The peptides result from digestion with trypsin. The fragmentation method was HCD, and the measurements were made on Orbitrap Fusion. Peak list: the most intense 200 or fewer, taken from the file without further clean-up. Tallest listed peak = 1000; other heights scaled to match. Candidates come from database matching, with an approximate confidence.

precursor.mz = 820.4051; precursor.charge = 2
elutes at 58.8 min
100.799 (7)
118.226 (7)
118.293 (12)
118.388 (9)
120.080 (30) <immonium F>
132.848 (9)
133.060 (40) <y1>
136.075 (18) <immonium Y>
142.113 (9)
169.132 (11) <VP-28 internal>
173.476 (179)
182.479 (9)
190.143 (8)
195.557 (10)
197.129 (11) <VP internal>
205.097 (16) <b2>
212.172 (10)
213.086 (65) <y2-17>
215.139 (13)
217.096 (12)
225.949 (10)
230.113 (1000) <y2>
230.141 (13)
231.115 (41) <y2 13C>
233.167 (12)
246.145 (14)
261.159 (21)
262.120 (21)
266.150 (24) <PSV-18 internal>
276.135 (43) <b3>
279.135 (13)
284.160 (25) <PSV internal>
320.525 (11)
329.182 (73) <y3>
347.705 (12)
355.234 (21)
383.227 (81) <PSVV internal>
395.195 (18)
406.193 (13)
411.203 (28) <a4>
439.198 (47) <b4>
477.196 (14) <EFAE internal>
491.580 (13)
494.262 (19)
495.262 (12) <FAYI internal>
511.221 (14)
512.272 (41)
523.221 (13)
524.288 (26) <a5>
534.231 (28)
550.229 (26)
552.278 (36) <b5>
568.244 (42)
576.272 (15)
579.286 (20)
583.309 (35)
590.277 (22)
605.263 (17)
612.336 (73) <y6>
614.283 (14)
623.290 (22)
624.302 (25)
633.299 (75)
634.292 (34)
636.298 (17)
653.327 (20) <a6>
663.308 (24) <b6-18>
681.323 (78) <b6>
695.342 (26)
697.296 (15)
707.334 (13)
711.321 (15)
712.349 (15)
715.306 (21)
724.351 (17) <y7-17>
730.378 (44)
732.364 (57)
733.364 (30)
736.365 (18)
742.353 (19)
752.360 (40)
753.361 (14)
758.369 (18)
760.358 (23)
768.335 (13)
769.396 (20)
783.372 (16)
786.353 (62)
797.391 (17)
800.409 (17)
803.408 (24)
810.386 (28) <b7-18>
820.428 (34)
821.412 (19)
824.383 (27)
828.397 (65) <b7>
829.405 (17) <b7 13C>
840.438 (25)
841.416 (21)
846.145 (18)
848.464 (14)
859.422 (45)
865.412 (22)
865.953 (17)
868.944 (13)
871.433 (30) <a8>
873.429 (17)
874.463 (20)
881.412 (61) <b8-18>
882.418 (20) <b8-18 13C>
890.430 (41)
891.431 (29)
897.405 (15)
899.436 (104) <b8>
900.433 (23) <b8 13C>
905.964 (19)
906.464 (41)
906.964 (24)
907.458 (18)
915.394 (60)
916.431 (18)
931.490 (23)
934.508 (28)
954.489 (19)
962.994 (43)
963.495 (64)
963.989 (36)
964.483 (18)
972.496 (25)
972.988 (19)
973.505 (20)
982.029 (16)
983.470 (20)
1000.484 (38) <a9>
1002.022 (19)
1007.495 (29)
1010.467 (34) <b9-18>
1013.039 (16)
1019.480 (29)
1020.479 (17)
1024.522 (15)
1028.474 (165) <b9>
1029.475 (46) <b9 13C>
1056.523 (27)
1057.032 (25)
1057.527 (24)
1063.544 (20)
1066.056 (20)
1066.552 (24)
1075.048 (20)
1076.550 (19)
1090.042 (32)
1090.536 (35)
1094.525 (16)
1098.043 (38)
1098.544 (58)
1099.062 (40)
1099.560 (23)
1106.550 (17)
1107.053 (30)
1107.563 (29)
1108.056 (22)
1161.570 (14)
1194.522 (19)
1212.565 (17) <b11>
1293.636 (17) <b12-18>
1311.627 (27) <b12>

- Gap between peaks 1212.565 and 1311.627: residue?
  The observed gap, 99.062, agrees with the residue mass of valine (V), 99.068.

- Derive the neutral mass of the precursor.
  1638.796 Da = 2 × (m/z − 1.00728).

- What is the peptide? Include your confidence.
  GFAYIEFAEPSVVPN
How sure: high, 99%
Close rivals: n/a

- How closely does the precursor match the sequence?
  Theoretical m/z 820.4038; mass error +1.6 ppm.